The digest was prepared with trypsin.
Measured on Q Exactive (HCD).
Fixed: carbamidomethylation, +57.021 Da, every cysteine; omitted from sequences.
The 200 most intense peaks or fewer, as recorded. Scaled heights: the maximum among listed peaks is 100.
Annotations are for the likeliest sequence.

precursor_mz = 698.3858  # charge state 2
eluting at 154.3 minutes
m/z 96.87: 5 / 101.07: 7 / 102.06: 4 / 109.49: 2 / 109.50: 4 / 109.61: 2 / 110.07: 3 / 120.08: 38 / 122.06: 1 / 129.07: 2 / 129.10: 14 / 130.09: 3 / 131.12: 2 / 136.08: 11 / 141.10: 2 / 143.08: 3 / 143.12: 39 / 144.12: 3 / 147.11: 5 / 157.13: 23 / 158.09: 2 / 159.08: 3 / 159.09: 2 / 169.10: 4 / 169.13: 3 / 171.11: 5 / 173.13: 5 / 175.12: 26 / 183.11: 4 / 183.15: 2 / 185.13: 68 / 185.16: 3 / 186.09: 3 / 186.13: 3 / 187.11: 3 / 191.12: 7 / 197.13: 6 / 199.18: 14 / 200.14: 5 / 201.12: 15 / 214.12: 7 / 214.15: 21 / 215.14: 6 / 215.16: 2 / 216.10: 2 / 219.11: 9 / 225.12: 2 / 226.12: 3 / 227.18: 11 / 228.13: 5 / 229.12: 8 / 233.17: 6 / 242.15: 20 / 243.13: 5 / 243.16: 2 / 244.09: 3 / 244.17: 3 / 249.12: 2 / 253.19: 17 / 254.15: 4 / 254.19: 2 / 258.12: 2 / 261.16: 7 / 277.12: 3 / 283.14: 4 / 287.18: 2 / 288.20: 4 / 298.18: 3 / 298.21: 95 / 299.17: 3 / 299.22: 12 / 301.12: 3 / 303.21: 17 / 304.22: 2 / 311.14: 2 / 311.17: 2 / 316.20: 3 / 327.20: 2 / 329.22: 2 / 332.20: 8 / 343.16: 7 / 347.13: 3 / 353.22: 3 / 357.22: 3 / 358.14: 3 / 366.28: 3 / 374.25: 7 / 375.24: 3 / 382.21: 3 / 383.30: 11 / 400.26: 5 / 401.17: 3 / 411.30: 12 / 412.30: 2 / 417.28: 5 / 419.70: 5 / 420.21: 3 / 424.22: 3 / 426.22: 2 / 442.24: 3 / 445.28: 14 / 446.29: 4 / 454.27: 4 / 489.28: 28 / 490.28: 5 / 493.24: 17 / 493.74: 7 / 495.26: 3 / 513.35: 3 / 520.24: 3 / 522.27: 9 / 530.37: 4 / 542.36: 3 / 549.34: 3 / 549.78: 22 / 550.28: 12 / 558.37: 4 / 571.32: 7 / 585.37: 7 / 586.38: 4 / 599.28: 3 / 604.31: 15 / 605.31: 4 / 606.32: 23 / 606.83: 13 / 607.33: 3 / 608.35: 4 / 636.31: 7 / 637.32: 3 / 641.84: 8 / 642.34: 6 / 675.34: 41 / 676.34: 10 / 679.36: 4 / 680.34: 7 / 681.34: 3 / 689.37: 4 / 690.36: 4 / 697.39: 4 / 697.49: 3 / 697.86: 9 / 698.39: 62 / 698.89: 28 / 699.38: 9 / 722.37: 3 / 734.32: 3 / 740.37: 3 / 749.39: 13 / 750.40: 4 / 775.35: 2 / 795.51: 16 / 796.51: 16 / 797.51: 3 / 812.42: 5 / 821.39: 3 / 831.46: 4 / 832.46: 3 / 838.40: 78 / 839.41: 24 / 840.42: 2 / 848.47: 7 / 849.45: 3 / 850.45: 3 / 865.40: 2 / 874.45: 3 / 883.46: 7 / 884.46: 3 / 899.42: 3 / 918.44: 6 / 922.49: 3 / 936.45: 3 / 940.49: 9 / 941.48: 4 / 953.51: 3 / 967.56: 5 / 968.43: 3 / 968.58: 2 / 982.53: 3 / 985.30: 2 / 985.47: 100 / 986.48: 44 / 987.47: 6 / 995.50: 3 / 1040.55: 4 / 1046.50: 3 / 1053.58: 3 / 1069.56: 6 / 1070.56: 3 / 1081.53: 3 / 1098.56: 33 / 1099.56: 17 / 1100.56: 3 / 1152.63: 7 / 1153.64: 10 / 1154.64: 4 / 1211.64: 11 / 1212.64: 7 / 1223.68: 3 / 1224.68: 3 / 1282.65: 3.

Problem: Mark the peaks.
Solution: 175.12: y1 +R, 303.21: y2 +K, 489.28: y4 +GE, 604.31: y5 +D, 675.34: y6 +A, 838.40: y7 +Y, 419.70: y7++, 985.47: y8 +F, 493.24: y8++, 1098.56: y9 +L, 549.78: y9++, 1211.64: y10 +L, 606.32: y10++, 641.84: y11++ +A, 185.13: b2 +LA, 298.21: b3 +L, 411.30: b4 +L, 558.37: b5 +F, 158.09: y1-NH3, 821.39: y7-NH3, 1081.53: y9-NH3, 157.13: a2, 383.30: a4, 530.37: a5, 698.39: precursor++, 199.18: LL-CO internal, 227.18: LL internal, 233.17: LF-CO internal, 244.09: ADG internal, 261.16: LF internal, 283.14: FY-CO internal, 311.14: FY internal, 374.25: LLF internal, 424.22: LFY internal, 445.28: ALLF internal, 495.26: LFYA internal, 102.06: E immonium, 120.08: F immonium, 136.08: Y immonium, 186.13: b2 isotope, 299.22: b3 isotope, 304.22: y2 isotope, 412.30: b4 isotope, 446.29: ALLF internal isotope, 490.28: y4 isotope, 493.74: y8++ isotope, 550.28: y9++ isotope, 605.31: y5 isotope, 606.83: y10++ isotope, 607.33: y10++ 2nd isotope, 642.34: y11++ isotope, 676.34: y6 isotope, 698.89: precursor++ isotope, 699.38: precursor++ 2nd isotope, 839.41: y7 isotope, 986.48: y8 isotope, 987.47: y8 2nd isotope, 1099.56: y9 isotope, 1100.56: y9 2nd isotope, 1212.64: y10 isotope

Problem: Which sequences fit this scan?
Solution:
1. LALLFYADGEKR: 99%